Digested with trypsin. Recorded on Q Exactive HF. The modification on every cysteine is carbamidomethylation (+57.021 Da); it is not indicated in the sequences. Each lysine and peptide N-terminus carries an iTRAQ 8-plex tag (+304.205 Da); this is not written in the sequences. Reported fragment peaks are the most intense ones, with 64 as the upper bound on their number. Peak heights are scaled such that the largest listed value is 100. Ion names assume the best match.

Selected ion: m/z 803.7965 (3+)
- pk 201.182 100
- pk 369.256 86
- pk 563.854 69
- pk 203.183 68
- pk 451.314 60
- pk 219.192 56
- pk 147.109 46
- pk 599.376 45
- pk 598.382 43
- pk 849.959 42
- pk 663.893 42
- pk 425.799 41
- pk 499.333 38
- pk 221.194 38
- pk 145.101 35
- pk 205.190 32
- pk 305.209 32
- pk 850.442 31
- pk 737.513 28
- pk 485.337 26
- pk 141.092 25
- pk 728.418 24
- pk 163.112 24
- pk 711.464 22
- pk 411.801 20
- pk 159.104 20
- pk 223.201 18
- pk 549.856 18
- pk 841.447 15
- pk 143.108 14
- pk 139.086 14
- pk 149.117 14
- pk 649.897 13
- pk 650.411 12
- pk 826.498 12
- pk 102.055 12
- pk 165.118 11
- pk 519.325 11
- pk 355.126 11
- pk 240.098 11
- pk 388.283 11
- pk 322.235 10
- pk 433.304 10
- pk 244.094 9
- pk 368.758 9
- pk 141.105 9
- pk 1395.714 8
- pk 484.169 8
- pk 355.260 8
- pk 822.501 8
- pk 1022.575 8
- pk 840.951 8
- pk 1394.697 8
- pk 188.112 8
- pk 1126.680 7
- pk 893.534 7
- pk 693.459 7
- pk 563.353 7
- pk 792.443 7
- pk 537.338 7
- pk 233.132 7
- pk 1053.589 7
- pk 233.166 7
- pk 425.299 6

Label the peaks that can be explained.
y1 at 451.314, y2 at 598.382, y3 at 711.464, y4 at 826.498, b1 at 737.513, b1++ at 369.256, b2++ at 425.799, b3++ at 499.333, b4 at 1126.680, b4++ at 563.854, b5++ at 599.376, b6++ at 663.893, b7++ at 728.418, b8++ at 792.443, b9++ at 849.959, y1-H2O at 433.304, y3-H2O at 693.459, y9-H2O at 1394.697, b9-H2O++ at 840.951, b9-NH3++ at 841.447, immonium E at 102.055, whole tag at 305.209

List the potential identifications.
KLFEAEEQDLFK
Match confidence: near certain
Next best: n/a

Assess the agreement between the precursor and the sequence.
The calculated m/z comes out at 803.7979, for an error of -1.8 ppm.

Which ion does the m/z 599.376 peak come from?
Peak m/z 599.376 -> b5++: the first 5 residues (KLFEA), charge 2+.

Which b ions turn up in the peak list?
b1, b2, b3, b4, b5, b6, b7, b8 and b9.

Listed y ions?
y1, y2, y3 and y4.